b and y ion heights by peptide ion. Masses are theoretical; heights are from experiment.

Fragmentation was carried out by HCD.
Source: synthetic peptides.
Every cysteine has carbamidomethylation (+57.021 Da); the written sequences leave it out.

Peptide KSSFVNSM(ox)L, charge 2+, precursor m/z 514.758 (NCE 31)
132.102 = 100 y1; 216.134 = 17 b2; 279.137 = 63 y2; 303.166 = 8 b3; 332.177 = 17 b6(2+); 366.169 = 46 y3; 375.693 = 46 b7(2+); 449.210 = 11 b8(2+); 450.235 = 33 b4; 480.212 = 26 y4
549.303 = 78 b5; 579.281 = 8 y5; 663.346 = 67 b6; 750.378 = 86 b7; 897.413 = 65 b8

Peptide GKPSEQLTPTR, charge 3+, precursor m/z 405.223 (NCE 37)
175.119 = 39 y1; 186.124 = 20 b2; 187.113 = 13 y3(2+); 237.637 = 1 y4(2+); 276.167 = 14 y2; 370.208 = 2 b4; 373.219 = 100 y3; 474.267 = 32 y4; 499.251 = 5 b5; 587.351 = 14 y5
627.310 = 6 b6; 715.410 = 2 y6; 844.452 = 2 y7; 931.484 = 3 y8

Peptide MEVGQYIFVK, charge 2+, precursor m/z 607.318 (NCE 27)
147.113 = 10 y1; 246.181 = 5 y2; 261.090 = 100 b2; 360.159 = 12 b3; 393.250 = 15 y3; 399.231 = 1 y6(2+); 417.180 = 2 b4; 477.276 = 7 y8(2+); 506.334 = 7 y4; 541.798 = 1 y9(2+)
545.239 = 1 b5; 669.397 = 14 y5; 797.456 = 8 y6; 821.386 = 1 b7; 854.477 = 75 y7; 953.545 = 91 y8; 968.455 = 1 b8; 1082.588 = 19 y9

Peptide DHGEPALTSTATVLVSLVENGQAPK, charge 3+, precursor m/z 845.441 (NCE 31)
147.113 = 15 y1; 244.166 = 95 y2; 253.093 = 17 b2; 310.115 = 6 b3; 315.203 = 42 y3; 360.669 = 6 b7(2+); 411.193 = 17 b8(2+); 439.157 = 38 b4; 443.261 = 8 y4; 500.283 = 23 y5
505.233 = 6 b10(2+); 540.751 = 12 b11(2+); 591.275 = 42 b12(2+); 607.247 = 20 b6; 614.326 = 38 y6; 640.810 = 15 b13(2+); 697.352 = 26 b14(2+); 720.331 = 46 b7; 743.368 = 63 y7; 746.886 = 9 b15(2+)
790.402 = 8 b16(2+); 821.379 = 32 b8; 842.437 = 95 y8; 908.411 = 12 b9; 955.521 = 45 y9; 1009.458 = 5 b10; 1042.553 = 100 y10; 1046.531 = 3 b21(2+); 1080.496 = 17 b11; 1141.621 = 62 y11
1181.543 = 22 b12; 1254.705 = 35 y12; 1280.612 = 34 b13; 1353.774 = 6 y13; 1393.696 = 20 b14; 1454.821 = 5 y14; 1492.764 = 8 b15

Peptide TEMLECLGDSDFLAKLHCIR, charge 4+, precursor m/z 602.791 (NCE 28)
175.119 = 4 y1; 231.098 = 30 b2; 288.203 = 1 y2; 362.138 = 13 b3; 386.559 = 2 y9(3+); 413.739 = 3 y6(2+); 448.234 = 5 y3; 449.258 = 6 y7(2+); 453.912 = 3 y11(3+); 475.222 = 7 b4
492.254 = 2 y12(3+); 505.800 = 10 y8(2+); 511.261 = 7 y13(3+); 548.956 = 3 y14(3+); 579.334 = 15 y9(2+); 585.293 = 10 y4; 602.299 = 7 y15(3+); 604.265 = 9 b5; 636.848 = 10 y10(2+); 645.313 = 2 y16(3+)
680.364 = 26 y11(2+); 683.008 = 2 y17(3+); 698.377 = 10 y5; 726.688 = 4 y18(3+); 737.877 = 23 y12(2+); 764.295 = 15 b6; 766.388 = 100 y13(2+); 822.930 = 21 y14(2+); 826.472 = 6 y6; 897.509 = 7 y7
902.945 = 12 y15(2+); 967.467 = 9 y16(2+); 1010.593 = 2 y8; 1024.009 = 2 y17(2+)

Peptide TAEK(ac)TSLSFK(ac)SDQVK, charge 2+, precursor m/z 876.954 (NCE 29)
147.113 = 11 y1; 173.092 = 27 b2; 246.181 = 8 y2; 302.135 = 10 b3; 374.240 = 11 y3; 472.240 = 35 b4; 489.267 = 16 y4; 573.288 = 13 b5; 576.299 = 43 y5; 660.320 = 4 b6
726.391 = 4 y12(2+); 746.404 = 33 y6; 773.404 = 6 b7; 860.436 = 3 b8; 893.473 = 34 y7; 980.505 = 100 y8; 1007.504 = 2 b9; 1093.589 = 31 y9; 1180.621 = 74 y10; 1264.642 = 3 b11
1281.668 = 72 y11; 1451.774 = 12 y12; 1580.817 = 1 y13